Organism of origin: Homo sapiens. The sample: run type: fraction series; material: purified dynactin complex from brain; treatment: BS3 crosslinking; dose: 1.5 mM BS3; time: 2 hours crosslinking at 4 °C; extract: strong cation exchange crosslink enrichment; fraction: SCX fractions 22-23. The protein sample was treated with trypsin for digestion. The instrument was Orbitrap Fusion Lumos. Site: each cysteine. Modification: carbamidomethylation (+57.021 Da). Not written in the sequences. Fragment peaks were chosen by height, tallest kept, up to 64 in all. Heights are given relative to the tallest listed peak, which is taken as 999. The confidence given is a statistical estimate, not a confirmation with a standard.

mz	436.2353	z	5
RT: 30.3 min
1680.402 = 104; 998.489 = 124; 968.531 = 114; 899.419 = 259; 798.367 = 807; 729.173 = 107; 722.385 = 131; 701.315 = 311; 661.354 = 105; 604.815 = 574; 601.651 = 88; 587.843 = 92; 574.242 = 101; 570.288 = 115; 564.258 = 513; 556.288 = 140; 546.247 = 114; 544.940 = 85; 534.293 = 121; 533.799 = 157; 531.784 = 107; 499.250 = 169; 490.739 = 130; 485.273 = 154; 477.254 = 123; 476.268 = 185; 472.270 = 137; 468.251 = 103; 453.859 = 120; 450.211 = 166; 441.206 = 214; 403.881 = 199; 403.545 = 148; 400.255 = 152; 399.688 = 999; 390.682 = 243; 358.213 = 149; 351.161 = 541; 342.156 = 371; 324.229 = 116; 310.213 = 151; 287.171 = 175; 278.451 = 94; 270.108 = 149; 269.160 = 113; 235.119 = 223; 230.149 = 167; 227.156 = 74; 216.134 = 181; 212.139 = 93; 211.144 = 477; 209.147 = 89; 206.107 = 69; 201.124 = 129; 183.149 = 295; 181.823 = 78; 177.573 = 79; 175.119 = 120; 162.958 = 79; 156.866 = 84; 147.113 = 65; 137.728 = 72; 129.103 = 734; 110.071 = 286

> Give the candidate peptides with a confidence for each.
TKGPDAASKLPLVTPHTQCR (prob. 99%)

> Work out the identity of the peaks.
175.12 (y1) | 564.26 (y4) | 701.32 (y5) | 351.16 (y5^2+) | 798.37 (y6) | 399.69 (y6^2+) | 899.42 (y7) | 450.21 (y7^2+) | 998.49 (y8) | 556.29 (y9^2+) | 604.82 (y10^2+) | 403.55 (y10^3+) | 661.35 (y11^2+) | 230.15 (b2) | 287.17 (b3) | 499.25 (b5) | 570.29 (b6) | 485.27 (b10^2+) | 533.80 (b11^2+) | 546.25 (y4-18) | 342.16 (y5-18^2+) | 390.68 (y6-18^2+) | 441.21 (y7-18^2+) | 490.74 (y8-18^2+) | 212.14 (b2-18) | 269.16 (b3-18) | 476.27 (b10-18^2+) | 183.15 (int. LP-28) | 201.12 (int. VT) | 211.14 (int. LP) | 216.13 (int. SK) | 235.12 (int. PH) | 270.11 (int. GPD) | 310.21 (int. PLV) | 324.23 (int. LPL) | 400.26 (int. ASKL) | 110.07 (imm(H)) | 403.88 (y10^3+ 13C)

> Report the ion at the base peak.
The ion y6^2+ accounts for m/z 399.688: the last 6 residues (PHTQCR), charge 2+.

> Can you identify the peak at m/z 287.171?
The signal at m/z 287.171 is annotated b3: the first 3 residues (TKG), charge 1+.

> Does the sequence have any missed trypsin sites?
2 in total, after K2 and K9.